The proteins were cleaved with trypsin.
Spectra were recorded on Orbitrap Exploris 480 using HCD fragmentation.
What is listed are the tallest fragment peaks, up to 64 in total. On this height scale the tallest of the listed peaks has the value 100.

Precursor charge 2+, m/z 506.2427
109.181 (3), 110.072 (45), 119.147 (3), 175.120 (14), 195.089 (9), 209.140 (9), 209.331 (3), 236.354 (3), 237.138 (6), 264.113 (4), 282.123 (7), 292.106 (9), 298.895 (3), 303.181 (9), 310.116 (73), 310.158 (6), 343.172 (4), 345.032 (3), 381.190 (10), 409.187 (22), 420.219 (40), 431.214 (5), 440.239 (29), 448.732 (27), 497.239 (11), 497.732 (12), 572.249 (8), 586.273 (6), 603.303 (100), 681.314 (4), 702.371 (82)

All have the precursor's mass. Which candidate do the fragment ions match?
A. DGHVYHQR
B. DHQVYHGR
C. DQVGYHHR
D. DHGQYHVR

Answer: A
Count the b and y ions that match: 10 for A, 2 for B, 2 for C and 4 for D.

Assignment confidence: 99%
Assignments: 110.072 imm H, 175.120 y1, 195.089 GH internal, 282.123 a3, 292.106 b3-18, 303.181 y2, 310.116 b3, 343.172 y5-17^2, 381.190 a4, 409.187 b4, 420.219 y6^2, 440.239 y3, 448.732 y7^2, 497.239 p-18^2, 497.732 p-17^2, 572.249 b5, 586.273 y4-17, 603.303 y4, 702.371 y5